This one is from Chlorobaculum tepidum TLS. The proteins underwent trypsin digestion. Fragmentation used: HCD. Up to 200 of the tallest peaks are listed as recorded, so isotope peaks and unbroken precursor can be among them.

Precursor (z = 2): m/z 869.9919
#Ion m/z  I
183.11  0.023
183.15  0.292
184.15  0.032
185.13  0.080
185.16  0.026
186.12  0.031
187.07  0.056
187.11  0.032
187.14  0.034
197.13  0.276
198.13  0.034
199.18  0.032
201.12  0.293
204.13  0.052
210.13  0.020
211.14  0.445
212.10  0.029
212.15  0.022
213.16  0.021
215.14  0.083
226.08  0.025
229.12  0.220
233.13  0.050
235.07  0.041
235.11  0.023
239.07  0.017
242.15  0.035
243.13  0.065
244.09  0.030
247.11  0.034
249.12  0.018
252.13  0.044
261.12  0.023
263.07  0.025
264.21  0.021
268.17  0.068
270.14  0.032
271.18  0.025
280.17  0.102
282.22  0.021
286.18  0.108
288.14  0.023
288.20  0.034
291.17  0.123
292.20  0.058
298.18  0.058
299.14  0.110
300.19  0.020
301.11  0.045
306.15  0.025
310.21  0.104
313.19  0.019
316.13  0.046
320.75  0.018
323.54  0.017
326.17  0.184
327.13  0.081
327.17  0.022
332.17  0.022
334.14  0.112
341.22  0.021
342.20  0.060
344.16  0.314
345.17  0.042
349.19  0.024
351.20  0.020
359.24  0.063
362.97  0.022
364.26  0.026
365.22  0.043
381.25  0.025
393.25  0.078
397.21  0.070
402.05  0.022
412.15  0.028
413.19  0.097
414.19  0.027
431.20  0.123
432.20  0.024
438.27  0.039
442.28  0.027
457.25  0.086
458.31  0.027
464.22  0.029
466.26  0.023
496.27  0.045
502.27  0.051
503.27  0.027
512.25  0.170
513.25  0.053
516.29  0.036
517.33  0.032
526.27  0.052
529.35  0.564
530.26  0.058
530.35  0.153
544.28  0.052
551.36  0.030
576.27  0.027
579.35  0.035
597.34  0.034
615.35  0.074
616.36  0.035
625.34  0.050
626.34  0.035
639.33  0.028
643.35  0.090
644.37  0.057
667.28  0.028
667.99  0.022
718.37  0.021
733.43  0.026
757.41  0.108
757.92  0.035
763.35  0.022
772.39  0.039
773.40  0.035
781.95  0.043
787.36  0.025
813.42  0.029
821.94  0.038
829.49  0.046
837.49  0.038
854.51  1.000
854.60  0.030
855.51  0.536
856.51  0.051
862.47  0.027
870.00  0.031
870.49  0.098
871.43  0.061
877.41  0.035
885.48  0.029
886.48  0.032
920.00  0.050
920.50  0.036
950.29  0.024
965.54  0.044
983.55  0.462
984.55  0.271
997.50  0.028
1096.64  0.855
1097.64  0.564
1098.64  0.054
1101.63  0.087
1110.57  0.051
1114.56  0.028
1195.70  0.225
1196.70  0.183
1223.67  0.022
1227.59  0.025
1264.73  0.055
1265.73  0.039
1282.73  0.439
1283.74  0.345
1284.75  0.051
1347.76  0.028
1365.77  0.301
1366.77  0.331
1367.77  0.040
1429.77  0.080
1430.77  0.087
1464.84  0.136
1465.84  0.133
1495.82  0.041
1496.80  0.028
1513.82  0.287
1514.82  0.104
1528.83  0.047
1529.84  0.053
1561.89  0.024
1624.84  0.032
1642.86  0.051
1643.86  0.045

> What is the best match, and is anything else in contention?
LPVM(ox)SVLEPLDAVALR
Estimated confidence: 99%

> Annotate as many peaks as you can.
- a2, 183.15
- a2 isotope, 184.15
- internal AL, 185.13
- internal VL-CO, 185.16
- internal DA, 187.07
- internal SV, 187.11
- internal PV, 197.13
- internal PV isotope, 198.13
- b2, 211.14
- b2 isotope, 212.15
- internal VL, 213.16
- internal LE-CO, 215.14
- internal M(ox)S, 235.07
- internal AVA, 242.15
- internal LE, 243.13
- internal VM(ox), 247.11
- y2-NH3, 271.18
- a3, 282.22
- y2, 288.20
- b3-H2O, 292.20
- internal SVL, 300.19
- b3, 310.21
- internal VM(ox)S-H2O, 316.13
- internal PLD, 326.17
- internal PLD isotope, 327.17
- internal VM(ox)S, 334.14
- internal PVM(ox), 344.16
- internal PVM(ox) isotope, 345.17
- y3, 359.24
- b4-CH4SO, 393.25
- internal PLDA, 397.21
- internal PVM(ox)S, 431.20
- internal PVM(ox)S isotope, 432.20
- b4, 457.25
- y4, 458.31
- internal PLDAV, 496.27
- a5, 516.29
- b5-H2O, 526.27
- y5, 529.35
- internal PVM(ox)SV, 530.26
- y5 isotope, 530.35
- b5, 544.28
- b6-CH4SO, 579.35
- a6, 615.35
- a6 isotope, 616.36
- b6-H2O, 625.34
- b6-H2O isotope, 626.34
- b6, 643.35
- y6, 644.37
- y8-NH3, 837.49
- y8, 854.51
- y8 isotope, 855.51
- y8 2nd isotope, 856.51
- precursor++, 870.00
- b8, 885.48
- b8 isotope, 886.48
- y9-H2O, 965.54
- y9, 983.55
- y9 isotope, 984.55
- y10, 1096.64
- y10 isotope, 1097.64
- y10 2nd isotope, 1098.64
- y11, 1195.70
- y11 isotope, 1196.70
- y12-H2O, 1264.73
- y12-H2O isotope, 1265.73
- y12, 1282.73
- y12 isotope, 1283.74
- y12 2nd isotope, 1284.75
- y13-CH4SO, 1365.77
- y13-CH4SO isotope, 1366.77
- y13-CH4SO 2nd isotope, 1367.77
- y13, 1429.77
- y13 isotope, 1430.77
- y14-CH4SO, 1464.84
- y14-CH4SO isotope, 1465.84
- y14, 1528.83
- y14 isotope, 1529.84
- y15-CH4SO, 1561.89
Probably mixed in: DLIEGENPVEPLSDDRLAELLSGK (3+), giving y2 204.13, b2 229.12, y3 291.17, b3 342.20, y5 517.33, y10 1101.63, y14 1513.82, y15 1642.86